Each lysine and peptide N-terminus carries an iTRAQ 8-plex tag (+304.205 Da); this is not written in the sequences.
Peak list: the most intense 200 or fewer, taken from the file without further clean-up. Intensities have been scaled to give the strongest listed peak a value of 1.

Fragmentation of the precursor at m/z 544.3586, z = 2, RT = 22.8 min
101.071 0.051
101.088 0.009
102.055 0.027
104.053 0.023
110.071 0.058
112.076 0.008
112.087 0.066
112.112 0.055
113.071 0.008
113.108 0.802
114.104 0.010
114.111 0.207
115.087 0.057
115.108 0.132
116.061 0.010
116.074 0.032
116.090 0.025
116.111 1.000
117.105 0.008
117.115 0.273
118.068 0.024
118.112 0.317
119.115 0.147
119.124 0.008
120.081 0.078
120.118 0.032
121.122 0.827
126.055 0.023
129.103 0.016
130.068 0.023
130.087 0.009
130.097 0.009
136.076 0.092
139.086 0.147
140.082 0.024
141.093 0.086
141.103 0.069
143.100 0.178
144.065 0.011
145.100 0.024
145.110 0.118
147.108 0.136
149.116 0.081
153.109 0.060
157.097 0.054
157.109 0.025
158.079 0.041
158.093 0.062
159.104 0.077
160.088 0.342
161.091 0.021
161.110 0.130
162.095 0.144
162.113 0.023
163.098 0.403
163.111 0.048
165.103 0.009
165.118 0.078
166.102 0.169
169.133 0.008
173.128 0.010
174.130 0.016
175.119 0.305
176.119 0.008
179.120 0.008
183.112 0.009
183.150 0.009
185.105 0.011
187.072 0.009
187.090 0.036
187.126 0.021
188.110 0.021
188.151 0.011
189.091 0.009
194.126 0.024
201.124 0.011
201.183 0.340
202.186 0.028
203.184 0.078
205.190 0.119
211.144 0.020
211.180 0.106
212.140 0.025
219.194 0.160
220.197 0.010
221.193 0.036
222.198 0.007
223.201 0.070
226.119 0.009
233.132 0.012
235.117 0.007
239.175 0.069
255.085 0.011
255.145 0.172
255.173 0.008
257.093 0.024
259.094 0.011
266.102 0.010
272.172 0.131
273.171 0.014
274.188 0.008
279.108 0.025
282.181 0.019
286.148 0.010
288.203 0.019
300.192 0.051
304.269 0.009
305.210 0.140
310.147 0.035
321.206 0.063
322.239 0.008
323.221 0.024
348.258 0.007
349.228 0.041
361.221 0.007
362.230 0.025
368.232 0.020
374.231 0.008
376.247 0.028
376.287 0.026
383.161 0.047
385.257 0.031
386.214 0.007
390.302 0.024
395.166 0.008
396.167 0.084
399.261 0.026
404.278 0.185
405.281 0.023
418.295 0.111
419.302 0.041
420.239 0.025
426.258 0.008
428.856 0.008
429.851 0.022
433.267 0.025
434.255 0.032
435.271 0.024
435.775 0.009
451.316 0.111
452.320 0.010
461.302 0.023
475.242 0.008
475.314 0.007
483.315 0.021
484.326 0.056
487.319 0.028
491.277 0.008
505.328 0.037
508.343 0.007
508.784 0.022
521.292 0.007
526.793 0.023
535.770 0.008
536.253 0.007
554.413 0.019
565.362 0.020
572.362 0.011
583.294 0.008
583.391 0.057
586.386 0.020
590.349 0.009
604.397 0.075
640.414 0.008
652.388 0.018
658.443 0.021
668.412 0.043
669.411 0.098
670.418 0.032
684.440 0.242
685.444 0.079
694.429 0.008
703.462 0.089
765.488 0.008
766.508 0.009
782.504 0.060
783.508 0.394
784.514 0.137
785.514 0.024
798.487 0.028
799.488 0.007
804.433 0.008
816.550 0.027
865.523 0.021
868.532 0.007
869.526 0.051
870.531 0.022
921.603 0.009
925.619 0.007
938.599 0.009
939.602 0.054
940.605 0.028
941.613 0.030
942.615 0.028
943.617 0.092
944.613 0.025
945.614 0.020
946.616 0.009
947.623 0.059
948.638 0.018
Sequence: VTVVIPR
Est. probability: 99%
Mass error: -3.8 ppm | Cleavages seen: 6 of 6 | Protein: Reelin (A0A3Q1G868) | Precursor neutral mass: 1086.703 Da
Explained peaks: 175.119 = y1; 272.172 = y2; 385.257 = y3; 484.326 = y4; 583.391 = y5; 684.440 = y6; 404.278 = b1; 505.328 = b2; 604.397 = b3; 703.462 = b4; 816.550 = b5; 157.109 = y1-H2O; 158.093 = y1-NH3; 255.145 = y2-NH3; 368.232 = y3-NH3; 487.319 = b2-H2O; 586.386 = b3-H2O; 376.287 = a1; 282.181 = int(TVV-H2O); 300.192 = int(TVV); 112.087 = Imm-R-NH3; 113.108 = reporter; 114.104 = reporter; 114.111 = reporter; 115.108 = reporter; 116.111 = reporter; 117.105 = reporter; 117.115 = reporter; 118.112 = reporter; 119.115 = reporter; 120.118 = reporter; 121.122 = reporter; 405.281 = b1 M+1; 685.444 = y6 M+1

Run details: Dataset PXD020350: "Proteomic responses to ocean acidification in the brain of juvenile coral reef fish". The sample derives from Acanthochromis polyacanthus. The study examines how elevated CO2 (short-term, long-term developmental and inter-generational exposure) affects the brain proteome of 5-week-old juvenile spiny damselfish whose parents were either behaviourally sensitive or tolerant to elevated CO2. Pools of three brains per treatment and parental phenotype were labelled with iTRAQ 8-plex, giving two experiments (two family lines) each mixing four CO2 treatments for two parental phenotypes. Whole brain proteins from AllPrep flow-through, acetone precipitated, urea lysis, trypsin digestion, Sep-Pak desalting, iTRAQ 8-plex labelling of pooled samples, SCX fractionation into 15 fractions, nanoLC-MS/MS on Q Exactive HF, positive mode, top-10 HCD, three technical replicates. Conditions of this sample: material: whole brain; time: juvenile, 5 weeks old; extract: protein, tryptic peptides, SCX fractionated; mixed channels: control and elevated CO2 (short-term, long-term, inter-generational) for sensitive and tolerant parental phenotypes. Digestion was done with trypsin. MS instrument: Q Exactive HF.